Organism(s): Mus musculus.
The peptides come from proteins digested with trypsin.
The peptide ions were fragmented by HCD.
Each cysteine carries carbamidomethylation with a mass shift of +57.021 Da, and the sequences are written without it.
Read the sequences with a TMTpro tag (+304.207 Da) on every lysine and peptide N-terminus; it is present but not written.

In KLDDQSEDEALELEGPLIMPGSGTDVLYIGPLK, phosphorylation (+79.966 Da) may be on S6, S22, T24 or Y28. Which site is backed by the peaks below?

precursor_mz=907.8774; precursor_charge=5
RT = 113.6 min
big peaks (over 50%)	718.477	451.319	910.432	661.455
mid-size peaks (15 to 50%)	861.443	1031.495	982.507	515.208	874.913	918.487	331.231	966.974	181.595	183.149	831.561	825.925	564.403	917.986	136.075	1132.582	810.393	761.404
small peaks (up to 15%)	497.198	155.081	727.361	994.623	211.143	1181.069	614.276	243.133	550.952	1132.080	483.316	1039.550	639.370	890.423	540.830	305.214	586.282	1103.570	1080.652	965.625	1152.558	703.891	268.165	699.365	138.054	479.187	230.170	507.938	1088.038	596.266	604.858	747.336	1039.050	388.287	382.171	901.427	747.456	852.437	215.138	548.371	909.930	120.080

site: S6 | peptide: KLDDQS(ph)EDEALELEGPLIMPGSGTDVLYIGPLK. Modification at S6 explains b9 2+ at 874.913, b10 2+ at 910.432 and b12 2+ at 1031.495; modification at S22 does not. Compatible with b9 2+ at 874.913, b10 2+ at 910.432 and b12 2+ at 1031.495: S6. Not compatible: T24. S6 fits b9 2+ at 874.913, b10 2+ at 910.432 and b12 2+ at 1031.495; the alternative, Y28, fails to.

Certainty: very strong
What each peak is:
imm(Y) 136.075
internal-GP 155.081
internal-PL-CO 183.149
internal-PL 211.143
internal-LE-CO 215.138
internal-LE 243.133
internal-GPL 268.165
intact tag 305.214
y3 2+ 331.231
y1 451.319
b3 2+ 483.316
internal-PGSGTD 515.208
b4 2+ 540.830
y2 564.403
b5 2+ 604.858
b6-H3PO4 2+ 639.370
y3 661.455
b7-H3PO4 2+ 703.891
y4 718.477
b8-H3PO4 2+ 761.404
b8 2+ 810.393
b9-H3PO4 2+ 825.925
y5 831.561
b10-H3PO4 2+ 861.443
b9 2+ 874.913
b10-H2O 2+ 901.427
b10 2+ 910.432
b11-H3PO4 2+ 917.986
b11-H3PO4 2+ 13C 918.487
b3 965.625
b11 2+ 966.974
b12-H3PO4 2+ 982.507
y6 994.623
b12 2+ 1031.495
b13-H3PO4 2+ 1039.050
b13-H3PO4 2+ 13C 1039.550
b4 1080.652
b13 2+ 1088.038
b14-H3PO4 2+ 1103.570
b15-H3PO4 2+ 1132.080
b15-H3PO4 2+ 13C 1132.582
b14 2+ 1152.558
b15 2+ 1181.069